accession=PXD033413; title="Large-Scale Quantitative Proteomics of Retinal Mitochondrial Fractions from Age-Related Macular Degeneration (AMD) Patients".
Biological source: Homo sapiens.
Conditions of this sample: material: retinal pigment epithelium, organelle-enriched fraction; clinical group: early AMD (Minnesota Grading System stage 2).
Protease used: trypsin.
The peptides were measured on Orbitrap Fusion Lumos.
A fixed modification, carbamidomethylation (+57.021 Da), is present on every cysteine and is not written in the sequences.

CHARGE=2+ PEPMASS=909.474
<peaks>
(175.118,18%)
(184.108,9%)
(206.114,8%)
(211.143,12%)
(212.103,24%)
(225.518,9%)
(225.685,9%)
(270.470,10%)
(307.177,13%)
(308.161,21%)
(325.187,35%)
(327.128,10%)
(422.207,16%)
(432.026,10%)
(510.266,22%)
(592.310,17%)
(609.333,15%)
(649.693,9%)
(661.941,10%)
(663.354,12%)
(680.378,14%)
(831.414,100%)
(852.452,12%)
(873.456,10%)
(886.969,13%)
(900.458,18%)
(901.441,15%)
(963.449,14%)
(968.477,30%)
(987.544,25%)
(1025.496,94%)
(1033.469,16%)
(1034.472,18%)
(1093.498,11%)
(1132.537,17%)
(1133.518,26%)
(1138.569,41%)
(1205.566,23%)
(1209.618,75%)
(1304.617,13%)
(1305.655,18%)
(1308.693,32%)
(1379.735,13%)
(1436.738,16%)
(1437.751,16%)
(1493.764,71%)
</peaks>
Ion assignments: 175.118: y1 | 184.108: a2 | 211.143: int PL | 212.103: b2 | 307.177: b3-H2O | 308.161: b3-NH3 | 325.187: b3 | 422.207: b5-NH3 | 510.266: b6 | 592.310: b7-NH3 | 609.333: b7 | 663.354: b8-NH3 | 680.378: b8 | 831.414: y8 | 852.452: y18++ | 900.458: precursor-H2O++ | 968.477: y9 | 987.544: b11 | 1025.496: y10 | 1138.569: y11 | 1209.618: y12 | 1308.693: y13 | 1379.735: y14 | 1436.738: y15 | 1437.751: y15 13C | 1493.764: y16
Best candidate: NPLGGAVALGHPLGCTGAR
ID confidence: 99%
Mods: only the fixed ones | Explained intensity: 74% | Protein match: 3-ketoacyl-CoA thiolase, peroxisomal (ACAA1, P09110) | Position in protein: 367-385 | Taxon: Homo sapiens | Termini: one end was not made by the enzyme | Order not fixed by the main ion series: P12-A18